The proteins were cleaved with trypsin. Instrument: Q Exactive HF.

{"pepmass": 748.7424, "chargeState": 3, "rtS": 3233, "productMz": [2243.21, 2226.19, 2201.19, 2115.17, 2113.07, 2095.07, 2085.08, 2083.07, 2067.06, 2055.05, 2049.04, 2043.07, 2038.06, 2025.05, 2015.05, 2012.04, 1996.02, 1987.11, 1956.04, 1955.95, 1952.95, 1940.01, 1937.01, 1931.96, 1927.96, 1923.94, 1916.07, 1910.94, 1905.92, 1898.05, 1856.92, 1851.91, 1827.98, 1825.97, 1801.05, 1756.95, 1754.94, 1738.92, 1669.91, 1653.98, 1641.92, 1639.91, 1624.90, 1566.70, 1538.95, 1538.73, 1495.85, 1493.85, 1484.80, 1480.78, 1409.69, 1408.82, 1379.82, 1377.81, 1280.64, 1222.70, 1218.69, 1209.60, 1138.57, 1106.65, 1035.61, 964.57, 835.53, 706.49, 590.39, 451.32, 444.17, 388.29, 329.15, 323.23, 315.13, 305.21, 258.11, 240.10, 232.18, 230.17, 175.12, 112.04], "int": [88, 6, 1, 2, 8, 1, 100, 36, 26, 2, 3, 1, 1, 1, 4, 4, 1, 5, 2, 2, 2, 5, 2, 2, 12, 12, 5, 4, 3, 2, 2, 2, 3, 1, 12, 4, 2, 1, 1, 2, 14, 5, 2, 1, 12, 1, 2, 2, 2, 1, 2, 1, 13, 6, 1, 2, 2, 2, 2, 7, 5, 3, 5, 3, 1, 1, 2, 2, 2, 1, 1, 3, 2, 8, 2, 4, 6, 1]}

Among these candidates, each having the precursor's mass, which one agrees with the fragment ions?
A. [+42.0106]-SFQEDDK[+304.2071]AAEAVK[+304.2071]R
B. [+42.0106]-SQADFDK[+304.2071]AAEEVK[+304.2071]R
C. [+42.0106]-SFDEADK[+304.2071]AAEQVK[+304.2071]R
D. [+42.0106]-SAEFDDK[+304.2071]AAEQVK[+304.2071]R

B, [+42.0106]-SQADFDK[+304.2071]AAEEVK[+304.2071]R. Match counts for b and y ions: 4 for A, 20 for B, 4 for C and 4 for D.

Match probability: 99%
Fragment matches: y1 +R = 175.12 | y3 +VK[+304.2071] = 706.49 | y4 +E = 835.53 | y5 +E = 964.57 | y6 +A = 1035.61 | y7 +A = 1106.65 | y8 +K[+304.2071] = 1538.95 | y9 +D = 1653.98 | y10 +F = 1801.05 | y11 +D = 1916.07 | y12 +A = 1987.11 | y13 +Q = 2115.17 | b2 +[+42.0106]-SQ = 258.11 | b3 +A = 329.15 | b4 +D = 444.17 | b7 +FDK[+304.2071] = 1138.57 | b8 +A = 1209.60 | b9 +A = 1280.64 | b10 +E = 1409.69 | b11 +E = 1538.73 | y2-NH3 = 590.39 | y11-H2O = 1898.05 | b2-H2O = 240.10 | cleaved tag = 305.21